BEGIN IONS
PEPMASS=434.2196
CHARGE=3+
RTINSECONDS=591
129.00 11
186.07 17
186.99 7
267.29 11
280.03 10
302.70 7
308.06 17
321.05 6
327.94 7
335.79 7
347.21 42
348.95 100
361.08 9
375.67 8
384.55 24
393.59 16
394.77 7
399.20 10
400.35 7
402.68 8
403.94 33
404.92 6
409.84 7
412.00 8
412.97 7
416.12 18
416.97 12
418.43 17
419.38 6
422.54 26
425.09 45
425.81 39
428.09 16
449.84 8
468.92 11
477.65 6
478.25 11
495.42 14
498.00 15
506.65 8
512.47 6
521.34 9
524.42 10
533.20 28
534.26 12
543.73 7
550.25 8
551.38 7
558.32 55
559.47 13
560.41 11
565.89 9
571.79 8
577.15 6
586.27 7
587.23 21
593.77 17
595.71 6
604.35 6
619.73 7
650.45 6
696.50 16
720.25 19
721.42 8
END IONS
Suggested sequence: GKPLVN[Deamidated]SADAGDR - very likely
Modified residues: deamidation on N6; Formula: C53H89N17O21; Calculated monoisotopic mass: 1299.6419 Da; Explained intensity: 39%; Cleavages seen: 7 of 12; Protein match: Carbon monoxide dehydrogenase (CPZ25_018700, A0A4P9CCA5); Location: 98-110; Protein's organism: Eubacterium maltosivorans; Neutral mass: 1299.637 Da; Order not fixed by the main ion series: G1-K2, P3-V5, N6-S7, D12-R13
Fragment matches:
* 186.07 = b2
* 267.29 = y5^2
* 302.70 = y6^2
* 347.21 = y3
* 348.95 = b7^2
* 403.94 = y8^2
* 418.43 = y4
* 419.38 = y4+i
* 468.92 = b10-H2O^2
* 495.42 = b5
* 506.65 = b11^2
* 533.20 = y5
* 534.26 = y5+i
* 558.32 = y11^2
* 604.35 = y6

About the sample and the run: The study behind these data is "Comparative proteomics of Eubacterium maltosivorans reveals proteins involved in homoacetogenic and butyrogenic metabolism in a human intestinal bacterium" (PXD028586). This sample is of Eubacterium maltosivorans origin. The proteins were cleaved with trypsin. Instrument: LTQ Orbitrap (fragmentation by CID). Fragment m/z values are accurate only to about 0.5.